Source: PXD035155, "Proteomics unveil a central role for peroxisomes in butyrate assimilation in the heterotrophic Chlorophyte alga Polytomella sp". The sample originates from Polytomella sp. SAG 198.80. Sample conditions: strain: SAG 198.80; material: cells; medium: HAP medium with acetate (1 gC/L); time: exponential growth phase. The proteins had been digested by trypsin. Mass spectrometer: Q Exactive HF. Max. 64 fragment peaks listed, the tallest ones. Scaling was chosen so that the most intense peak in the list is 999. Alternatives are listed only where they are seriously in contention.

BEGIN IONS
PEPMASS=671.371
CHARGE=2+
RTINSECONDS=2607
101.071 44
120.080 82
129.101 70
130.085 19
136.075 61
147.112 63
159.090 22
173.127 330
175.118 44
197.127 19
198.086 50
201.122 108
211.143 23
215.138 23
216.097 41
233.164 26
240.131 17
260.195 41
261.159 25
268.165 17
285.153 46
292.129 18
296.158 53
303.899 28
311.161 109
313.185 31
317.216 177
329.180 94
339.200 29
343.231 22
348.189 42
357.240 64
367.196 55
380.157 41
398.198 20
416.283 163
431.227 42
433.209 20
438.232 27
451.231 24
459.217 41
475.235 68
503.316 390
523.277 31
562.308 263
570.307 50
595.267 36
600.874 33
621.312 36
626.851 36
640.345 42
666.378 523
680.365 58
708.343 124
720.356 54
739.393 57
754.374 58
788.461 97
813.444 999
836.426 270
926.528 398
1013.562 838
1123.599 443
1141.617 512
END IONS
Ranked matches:
#1 TVQSIFYSVGLK 0.99
Bonds covered: 10 of 11 | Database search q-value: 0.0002 | Protein: Uncharacterized protein (PPAR00522_LOCUS2474, A0A7S0YAP9) | Precursor neutral mass: 1340.727 Da | Order not shown by the fragments: T1-V2
Peak annotations: 147.112 = y1; 260.195 = y2; 317.216 = y3; 416.283 = y4; 503.316 = y5; 666.378 = y6; 813.444 = y7; 926.528 = y8; 1013.562 = y9; 1141.617 = y10; 201.122 = b2; 329.180 = b3; 129.101 = y1-H2O; 130.085 = y1-NH3; 1123.599 = y10-H2O; 562.308 = y10-H2O^2; 398.198 = b4-H2O; 173.127 = a2; 198.086 = int. QS-H2O; 216.097 = int. QS; 233.164 = int. IF-CO; 261.159 = int. IF; 348.189 = int. SIF; 101.071 = imm(Q); 120.080 = imm(F); 136.075 = imm(Y)